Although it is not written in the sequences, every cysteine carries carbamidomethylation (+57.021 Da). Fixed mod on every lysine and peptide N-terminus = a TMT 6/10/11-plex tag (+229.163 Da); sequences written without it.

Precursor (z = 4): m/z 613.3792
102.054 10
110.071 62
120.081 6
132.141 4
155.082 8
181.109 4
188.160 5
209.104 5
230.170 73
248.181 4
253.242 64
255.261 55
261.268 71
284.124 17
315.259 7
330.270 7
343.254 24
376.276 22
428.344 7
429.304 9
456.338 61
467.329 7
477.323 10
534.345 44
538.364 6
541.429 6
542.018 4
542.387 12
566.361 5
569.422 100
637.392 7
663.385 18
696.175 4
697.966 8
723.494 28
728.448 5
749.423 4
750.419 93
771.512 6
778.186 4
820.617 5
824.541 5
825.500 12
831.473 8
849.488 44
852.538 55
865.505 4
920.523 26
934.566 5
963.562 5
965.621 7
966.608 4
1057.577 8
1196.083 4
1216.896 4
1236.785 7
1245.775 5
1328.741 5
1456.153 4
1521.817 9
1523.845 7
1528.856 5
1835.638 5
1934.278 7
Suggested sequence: LLLPGELAKHAVSEGTK, probability 0.99
Modifications: only the fixed ones
Formula: C103[13C]12H195N24[15N]3O30
Theoretical neutral mass: 2449.4877 Da
Precursor error: +0.0 ppm
Intensity explained: 69%
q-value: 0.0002
Organism: Mytilus galloprovincialis
Precursor neutral mass: 2449.488 Da
Order not shown by the fragments: P4-G5, A8-K9
Assigned peaks: 102.054 immonium E, 110.071 immonium H, 155.082 int. PG, 181.109 int. HA-CO, 209.104 int. HA, 230.170 intact tag, 284.124 int. PGE, 315.259 a1, 343.254 b1, 376.276 y1, 428.344 a2, 429.304 int. AK, 456.338 b2, 477.323 y2, 534.345 y3, 541.429 a3, 542.387 int. LAK, 566.361 int. AKH, 569.422 b3, 663.385 y4, 723.494 b5, 750.419 y5, 824.541 a6, 825.500 int. PGELAK, 831.473 y6-H2O, 849.488 y6, 852.538 b6, 920.523 y7, 965.621 b7, 1057.577 y8

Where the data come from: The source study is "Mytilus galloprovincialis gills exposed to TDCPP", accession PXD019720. Origin (species): Mytilus galloprovincialis. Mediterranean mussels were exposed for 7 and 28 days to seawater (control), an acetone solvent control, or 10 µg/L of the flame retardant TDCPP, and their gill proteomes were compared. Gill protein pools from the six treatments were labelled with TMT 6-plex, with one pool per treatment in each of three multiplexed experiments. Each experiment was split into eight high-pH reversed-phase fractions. Experimental condition: run type: fraction series; material: gills; mixed conditions: control, solvent control (acetone) and TDCPP 10 µg/L at 7 and 28 days; extract: high pH reversed-phase peptide fraction; fraction: fraction 7. Proteolysis: trypsin. Which instrument? LTQ Orbitrap Elite.